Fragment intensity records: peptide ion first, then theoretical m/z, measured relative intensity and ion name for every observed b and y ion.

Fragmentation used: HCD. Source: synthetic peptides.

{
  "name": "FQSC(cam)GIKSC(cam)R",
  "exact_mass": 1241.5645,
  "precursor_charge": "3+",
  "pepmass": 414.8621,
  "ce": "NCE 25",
  "ms2": {"175.1190": [1, "y1"], "275.6419": [1, "y4++"], "276.1343": [9, "b2"], "335.1496": [1, "y2"], "360.6947": [3, "y6++"], "422.1816": [7, "y3"], "440.7100": [6, "y7++"], "484.2260": [100, "y8++"], "548.2553": [33, "y9++"], "550.2766": [8, "y4"], "580.2184": [1, "b5"], "663.3607": [1, "y5"], "720.3821": [6, "y6"], "880.4128": [1, "y7"]}
}

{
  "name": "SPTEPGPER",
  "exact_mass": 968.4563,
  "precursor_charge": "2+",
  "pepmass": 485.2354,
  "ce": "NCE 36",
  "ms2": {"175.1190": [10, "y1"], "185.0921": [13, "b2"], "229.6215": [1, "y4++"], "278.1479": [12, "y5++"], "286.1397": [6, "b3"], "401.2143": [3, "y3"], "415.1823": [4, "b4"], "441.7194": [3, "y8++"], "458.2358": [9, "y4"], "555.2885": [100, "y5"], "666.3093": [4, "b7"], "684.3311": [11, "y6"], "785.3788": [24, "y7"], "795.3519": [2, "b8"], "882.4316": [1, "y8"]}
}

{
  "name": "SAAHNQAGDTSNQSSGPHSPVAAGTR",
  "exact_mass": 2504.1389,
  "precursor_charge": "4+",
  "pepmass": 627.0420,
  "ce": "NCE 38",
  "ms2": {"159.0764": [36, "b2"], "175.1190": [20, "y1"], "305.1406": [8, "b6++"], "333.1881": [15, "y3"], "367.1725": [15, "b4"], "369.1699": [5, "b8++"], "404.2252": [21, "y4"], "426.6834": [7, "b9++"], "448.2408": [8, "y9++"], "475.2623": [29, "y5"], "477.2072": [9, "b10++"], "481.2154": [19, "b5"], "496.7672": [13, "y10++"], "525.2780": [16, "y11++"], "568.7940": [19, "y12++"], "574.3307": [7, "y6"], "609.2739": [31, "b6"], "609.2856": [31, "y19+++"], "612.3100": [44, "y13++"], "671.3835": [100, "y7"], "676.3393": [11, "y14++"], "680.3110": [22, "b7"], "733.3608": [22, "y15++"], "737.3325": [18, "b8"], "758.4155": [66, "y8"], "776.8768": [11, "y16++"], "827.4006": [7, "y17++"], "852.3595": [29, "b9"], "895.4744": [16, "y9"], "913.4248": [8, "y19++"], "992.5272": [8, "y10"], "1049.5487": [12, "y11"], "1136.5807": [13, "y12"], "1223.6127": [6, "y13"]}
}

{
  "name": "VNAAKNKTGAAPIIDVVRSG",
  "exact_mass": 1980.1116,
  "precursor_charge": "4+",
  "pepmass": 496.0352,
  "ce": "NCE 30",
  "ms2": {"163.0713": [3, "y2"], "214.1186": [22, "b2"], "259.1583": [3, "y5++"], "285.1557": [14, "b3"], "319.1725": [9, "y3"], "356.1928": [4, "b4"], "373.2138": [3, "y7++"], "375.2121": [3, "b12+++"], "418.2408": [52, "y4"], "478.2696": [3, "b10++"], "513.7881": [31, "b11++"], "517.3093": [38, "y5"], "549.3193": [4, "y11++"], "562.3146": [16, "b12++"], "598.3307": [3, "b6"], "618.8566": [43, "b13++"], "632.3362": [100, "y6"], "675.3986": [5, "b14++"], "692.4014": [3, "y14++"], "732.9121": [16, "b15++"], "745.4203": [18, "y7"], "813.4703": [7, "y16++"], "955.5320": [2, "b10"], "1026.5691": [3, "b11"], "1026.5942": [3, "y10"]}
}

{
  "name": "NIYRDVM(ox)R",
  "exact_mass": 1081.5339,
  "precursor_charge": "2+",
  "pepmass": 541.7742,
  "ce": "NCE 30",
  "ms2": {"175.1190": [58, "y1"], "228.1343": [32, "b2"], "322.1544": [2, "y2"], "391.1976": [4, "b3"], "421.2228": [47, "y3"], "428.2107": [6, "y6++"], "484.7527": [5, "y7++"], "536.2497": [9, "y4"], "547.2987": [11, "b4"], "662.3256": [100, "b5"], "761.3940": [12, "b6"], "855.4141": [1, "y6"], "908.4294": [19, "b7"]}
}